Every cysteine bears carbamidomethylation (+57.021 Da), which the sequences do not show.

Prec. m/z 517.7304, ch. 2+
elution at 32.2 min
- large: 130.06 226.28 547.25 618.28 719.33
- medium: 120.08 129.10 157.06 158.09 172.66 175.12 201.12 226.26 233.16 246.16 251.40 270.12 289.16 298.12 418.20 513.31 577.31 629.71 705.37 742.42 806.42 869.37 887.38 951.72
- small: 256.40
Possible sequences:
- EWTAEENR (prob. 99%)
Theoretical neutral mass: 1033.4465 Da
Error: -0.2 ppm
Intensity explained: 31%
Bonds covered: 6 of 7
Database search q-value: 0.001
Precursor neutral mass: 1033.446 Da
Stretches of unproven order: E1-W2
Peak labels: y1 (175.12); y2 (289.16); y3 (418.20); y4 (547.25); y5 (618.28); y6 (719.33); y1-NH3 (158.09); b2-H2O (298.12)

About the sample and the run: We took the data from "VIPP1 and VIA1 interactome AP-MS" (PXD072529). Species in the dataset: Synechocystis sp. PCC 6803 and Chlamydomonas reinhardtii. Experimental condition: extract: co-immunoprecipitation eluate, in-gel trypsin digest. The enzyme used for digestion was trypsin. For these spectra the fragmentation method was HCD.